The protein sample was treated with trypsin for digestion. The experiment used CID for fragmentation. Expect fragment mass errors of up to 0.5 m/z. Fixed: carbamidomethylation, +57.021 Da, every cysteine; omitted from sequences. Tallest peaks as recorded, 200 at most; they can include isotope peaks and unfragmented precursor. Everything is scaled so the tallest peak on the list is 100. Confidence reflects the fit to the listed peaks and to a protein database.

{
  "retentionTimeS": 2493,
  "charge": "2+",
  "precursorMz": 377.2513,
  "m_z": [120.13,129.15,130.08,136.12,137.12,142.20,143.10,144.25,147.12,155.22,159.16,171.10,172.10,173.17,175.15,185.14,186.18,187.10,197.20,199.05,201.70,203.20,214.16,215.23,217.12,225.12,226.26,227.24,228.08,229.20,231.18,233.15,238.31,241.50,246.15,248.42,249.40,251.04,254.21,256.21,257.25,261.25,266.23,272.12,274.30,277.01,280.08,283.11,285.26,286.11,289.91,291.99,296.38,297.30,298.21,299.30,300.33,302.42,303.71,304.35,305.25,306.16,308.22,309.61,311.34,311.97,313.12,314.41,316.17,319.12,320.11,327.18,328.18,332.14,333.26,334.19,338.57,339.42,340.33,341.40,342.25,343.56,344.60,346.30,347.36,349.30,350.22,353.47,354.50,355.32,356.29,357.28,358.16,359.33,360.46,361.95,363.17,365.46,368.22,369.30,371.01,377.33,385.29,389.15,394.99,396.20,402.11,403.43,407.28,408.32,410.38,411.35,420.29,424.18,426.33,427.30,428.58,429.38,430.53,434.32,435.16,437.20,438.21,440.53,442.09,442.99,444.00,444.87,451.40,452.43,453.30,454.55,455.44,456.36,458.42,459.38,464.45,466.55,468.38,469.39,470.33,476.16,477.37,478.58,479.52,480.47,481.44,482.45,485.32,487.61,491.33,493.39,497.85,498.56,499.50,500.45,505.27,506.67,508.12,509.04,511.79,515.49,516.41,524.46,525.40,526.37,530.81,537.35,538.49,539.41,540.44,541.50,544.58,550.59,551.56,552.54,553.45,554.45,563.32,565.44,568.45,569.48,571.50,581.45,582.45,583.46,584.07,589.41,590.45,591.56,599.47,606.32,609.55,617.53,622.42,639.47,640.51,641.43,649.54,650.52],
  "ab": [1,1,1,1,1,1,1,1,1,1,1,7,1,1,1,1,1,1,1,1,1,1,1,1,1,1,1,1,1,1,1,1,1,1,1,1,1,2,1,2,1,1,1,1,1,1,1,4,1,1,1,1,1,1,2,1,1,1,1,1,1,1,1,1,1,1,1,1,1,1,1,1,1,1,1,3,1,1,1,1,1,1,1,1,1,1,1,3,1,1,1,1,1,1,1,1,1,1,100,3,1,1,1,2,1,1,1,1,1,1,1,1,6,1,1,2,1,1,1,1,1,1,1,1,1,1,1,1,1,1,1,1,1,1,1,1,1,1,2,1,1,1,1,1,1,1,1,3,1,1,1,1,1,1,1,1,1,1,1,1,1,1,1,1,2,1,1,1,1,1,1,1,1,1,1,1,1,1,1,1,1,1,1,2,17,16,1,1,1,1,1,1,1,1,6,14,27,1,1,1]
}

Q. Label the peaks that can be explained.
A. 171.10 is b2, 368.22 is precursor-H2O²⁺, 369.30 is y3, 482.45 is y4, 583.46 is y5, 622.42 is y6-H2O, 640.51 is y6, 641.43 is y6+i

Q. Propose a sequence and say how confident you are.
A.
#1 IGTLITK(+8) - confident

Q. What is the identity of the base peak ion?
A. Peak m/z 368.22 -> precursor-H2O²⁺: the whole peptide after loss of water.

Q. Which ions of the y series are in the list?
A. y3, y4, y5 and y6.